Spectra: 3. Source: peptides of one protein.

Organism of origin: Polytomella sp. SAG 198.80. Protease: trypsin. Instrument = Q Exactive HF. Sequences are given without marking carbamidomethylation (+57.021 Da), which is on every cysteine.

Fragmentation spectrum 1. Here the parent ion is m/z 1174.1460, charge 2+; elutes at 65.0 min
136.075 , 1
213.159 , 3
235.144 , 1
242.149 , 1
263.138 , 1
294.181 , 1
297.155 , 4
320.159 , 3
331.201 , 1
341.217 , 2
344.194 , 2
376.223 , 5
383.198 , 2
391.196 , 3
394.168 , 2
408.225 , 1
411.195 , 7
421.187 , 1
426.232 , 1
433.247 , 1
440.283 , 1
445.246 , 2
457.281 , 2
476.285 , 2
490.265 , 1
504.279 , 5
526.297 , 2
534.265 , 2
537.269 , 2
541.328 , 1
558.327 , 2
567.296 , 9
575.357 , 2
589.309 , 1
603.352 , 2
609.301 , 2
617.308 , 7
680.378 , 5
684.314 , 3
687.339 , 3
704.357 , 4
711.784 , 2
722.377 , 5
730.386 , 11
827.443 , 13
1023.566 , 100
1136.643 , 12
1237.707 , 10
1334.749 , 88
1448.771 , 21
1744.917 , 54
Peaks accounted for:
136.075: Y immonium
213.159: b2
235.144: internal-VY-CO
263.138: internal-VY
294.181: y2
297.155: internal-PAQ
320.159: internal-YVG
344.194: internal-PVF
376.223: b3
391.196: internal-YVGA
411.195: internal-PAQN
421.187: internal-FLC
426.232: internal-NPTL
457.281: b4-H2O
567.296: y4
575.357: a6
603.352: b6
609.301: internal-PAQNPT
617.308: internal-PVFLC
680.378: y5
827.443: y6
1023.566: y8
1136.643: y9
1237.707: y10
1334.749: y11
1448.771: y12
1744.917: y15
Peptide matches:
1) LVYVGAPAQNPTLPVFLCLFK (confident, 99%)

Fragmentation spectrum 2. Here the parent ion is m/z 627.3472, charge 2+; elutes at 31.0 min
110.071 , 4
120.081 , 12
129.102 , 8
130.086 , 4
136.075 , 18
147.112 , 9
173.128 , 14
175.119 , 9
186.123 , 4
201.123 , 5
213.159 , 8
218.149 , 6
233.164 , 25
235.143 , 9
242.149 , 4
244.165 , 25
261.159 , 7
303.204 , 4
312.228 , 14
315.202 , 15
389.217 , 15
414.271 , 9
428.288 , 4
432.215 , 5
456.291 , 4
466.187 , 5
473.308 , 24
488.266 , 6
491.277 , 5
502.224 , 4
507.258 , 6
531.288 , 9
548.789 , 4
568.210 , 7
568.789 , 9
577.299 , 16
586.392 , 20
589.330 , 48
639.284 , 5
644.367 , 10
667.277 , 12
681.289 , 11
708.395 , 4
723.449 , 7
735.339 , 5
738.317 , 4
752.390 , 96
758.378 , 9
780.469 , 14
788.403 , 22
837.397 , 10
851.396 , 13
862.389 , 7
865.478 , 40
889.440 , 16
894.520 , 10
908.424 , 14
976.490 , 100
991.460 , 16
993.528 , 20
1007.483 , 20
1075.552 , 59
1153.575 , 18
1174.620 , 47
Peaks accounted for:
120.081: F immonium
129.102: y1-H2O
130.086: y1-NH3
136.075: Y immonium
147.112: y1
201.123: y2-NH3
218.149: y2
233.164: a2
242.149: internal-GLA
261.159: b2
389.217: b3
488.266: y10-H2O++
589.330: y7
752.390: y8
865.478: y9
993.528: y10
Peptide matches:
1) FIQLYGGSGLAK (confident, 99%)

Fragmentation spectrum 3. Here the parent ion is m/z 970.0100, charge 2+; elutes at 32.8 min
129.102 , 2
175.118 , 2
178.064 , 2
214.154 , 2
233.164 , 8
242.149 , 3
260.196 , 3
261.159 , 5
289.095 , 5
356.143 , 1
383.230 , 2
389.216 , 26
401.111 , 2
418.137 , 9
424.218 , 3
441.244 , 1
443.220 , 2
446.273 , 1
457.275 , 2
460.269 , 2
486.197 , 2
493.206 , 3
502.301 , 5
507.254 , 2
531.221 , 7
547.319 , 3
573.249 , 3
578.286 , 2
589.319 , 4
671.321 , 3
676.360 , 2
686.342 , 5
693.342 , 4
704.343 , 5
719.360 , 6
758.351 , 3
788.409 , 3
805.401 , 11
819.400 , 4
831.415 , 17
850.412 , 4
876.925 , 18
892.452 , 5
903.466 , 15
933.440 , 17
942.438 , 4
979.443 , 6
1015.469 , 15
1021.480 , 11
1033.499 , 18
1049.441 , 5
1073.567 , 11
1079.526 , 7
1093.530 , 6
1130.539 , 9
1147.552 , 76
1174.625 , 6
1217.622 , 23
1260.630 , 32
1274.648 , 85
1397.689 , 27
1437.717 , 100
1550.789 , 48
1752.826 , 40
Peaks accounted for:
129.102: y1-H2O
214.154: internal-IQ-CO
233.164: a2
242.149: internal-IQ
260.196: y2
261.159: b2
389.216: b3
460.269: y4
502.301: b4
589.319: y5
686.342: y6-H2O
704.343: y6
719.360: y14++
831.415: b16-H2O++
903.466: y8
1073.567: y10
1217.622: y12
1274.648: y13
1437.717: y14
1550.789: b15
Peptide matches:
1) FIQLYGGSGLAKDEAELK (confident, 99%)

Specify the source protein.
Enoyl reductase (ER) domain-containing protein (PPAR00522_LOCUS9525, A0A7S0UZI6, Polytomella parva).

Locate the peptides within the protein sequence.
FIQLYGGSGLAK (43-54), FIQLYGGSGLAKDEAELK (43-60), LVYVGAPAQNPTLPVFLCLFK (344-364).

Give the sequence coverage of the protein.
Together they cover 39 out of 429 residues (9%).